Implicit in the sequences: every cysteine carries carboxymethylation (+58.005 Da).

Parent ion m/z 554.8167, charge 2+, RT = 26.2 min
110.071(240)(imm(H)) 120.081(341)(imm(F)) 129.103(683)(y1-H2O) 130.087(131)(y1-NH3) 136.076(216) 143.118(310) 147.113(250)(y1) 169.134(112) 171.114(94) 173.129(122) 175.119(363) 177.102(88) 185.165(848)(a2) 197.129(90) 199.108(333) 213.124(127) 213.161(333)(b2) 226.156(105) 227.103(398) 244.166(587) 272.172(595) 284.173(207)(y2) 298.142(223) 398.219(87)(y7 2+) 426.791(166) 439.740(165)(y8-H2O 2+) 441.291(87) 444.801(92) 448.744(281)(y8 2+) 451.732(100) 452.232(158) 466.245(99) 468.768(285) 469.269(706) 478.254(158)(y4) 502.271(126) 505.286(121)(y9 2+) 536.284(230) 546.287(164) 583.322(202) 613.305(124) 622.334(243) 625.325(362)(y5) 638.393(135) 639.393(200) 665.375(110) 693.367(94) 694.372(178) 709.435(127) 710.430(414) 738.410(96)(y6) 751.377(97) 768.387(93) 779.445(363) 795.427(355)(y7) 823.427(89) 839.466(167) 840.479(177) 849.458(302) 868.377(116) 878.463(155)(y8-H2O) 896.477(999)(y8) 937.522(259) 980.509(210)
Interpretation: VLTGLFGHHK
ID confidence: 99%
Runners-up: -
Theoretical neutral mass: 1107.6189 Da
Matched intensity: 38%
Bond coverage: 8 of 9
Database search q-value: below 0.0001
Measured neutral mass: 1107.619 Da
Stretches of unproven order: G7-H8

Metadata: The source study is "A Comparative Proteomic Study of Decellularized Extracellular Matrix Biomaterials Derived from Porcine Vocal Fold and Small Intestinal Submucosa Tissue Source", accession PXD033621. Species of origin: Sus scrofa. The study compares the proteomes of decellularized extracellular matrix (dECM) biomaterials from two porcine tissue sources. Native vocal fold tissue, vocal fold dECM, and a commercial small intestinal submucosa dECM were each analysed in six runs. Experimental condition: material: vocal fold; treatment: decellularized. Digestion was done with trypsin. MS instrument: Orbitrap Fusion.